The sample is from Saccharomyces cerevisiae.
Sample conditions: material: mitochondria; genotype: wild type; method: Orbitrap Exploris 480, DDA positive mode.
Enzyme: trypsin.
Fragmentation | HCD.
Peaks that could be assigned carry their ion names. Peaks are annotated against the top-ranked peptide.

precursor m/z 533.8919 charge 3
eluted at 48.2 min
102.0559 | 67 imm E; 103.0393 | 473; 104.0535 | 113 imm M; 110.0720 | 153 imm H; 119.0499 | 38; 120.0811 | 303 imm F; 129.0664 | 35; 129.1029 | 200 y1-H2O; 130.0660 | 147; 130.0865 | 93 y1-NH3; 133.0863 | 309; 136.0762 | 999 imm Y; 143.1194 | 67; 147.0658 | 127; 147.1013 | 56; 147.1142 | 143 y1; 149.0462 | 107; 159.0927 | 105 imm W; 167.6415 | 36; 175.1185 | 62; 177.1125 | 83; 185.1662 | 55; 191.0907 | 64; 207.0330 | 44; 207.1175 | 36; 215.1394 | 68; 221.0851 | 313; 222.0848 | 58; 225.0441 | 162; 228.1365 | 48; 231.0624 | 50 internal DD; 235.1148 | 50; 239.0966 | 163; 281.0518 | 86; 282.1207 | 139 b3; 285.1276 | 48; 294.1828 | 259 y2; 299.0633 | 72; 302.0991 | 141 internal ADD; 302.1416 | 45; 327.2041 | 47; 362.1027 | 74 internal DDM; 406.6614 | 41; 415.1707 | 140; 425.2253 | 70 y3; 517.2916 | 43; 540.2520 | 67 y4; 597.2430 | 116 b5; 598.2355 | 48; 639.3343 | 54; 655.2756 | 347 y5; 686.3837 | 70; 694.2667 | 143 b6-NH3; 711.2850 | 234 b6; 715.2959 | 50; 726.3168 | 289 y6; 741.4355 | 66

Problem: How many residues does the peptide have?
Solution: The peptide is 13 residues long.

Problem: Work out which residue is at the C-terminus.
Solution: Lysine, written K.

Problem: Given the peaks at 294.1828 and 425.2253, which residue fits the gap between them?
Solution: The two peaks differ by 131.0425; this matches methionine (M), residue mass 131.0405.

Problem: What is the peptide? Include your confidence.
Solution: SGHWENYADDMFK
ID confidence: high
Other contenders: none in contention

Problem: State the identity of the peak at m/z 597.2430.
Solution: mz=597.2430; ion=b5; description=the first 5 residues (SGHWE), charge 1+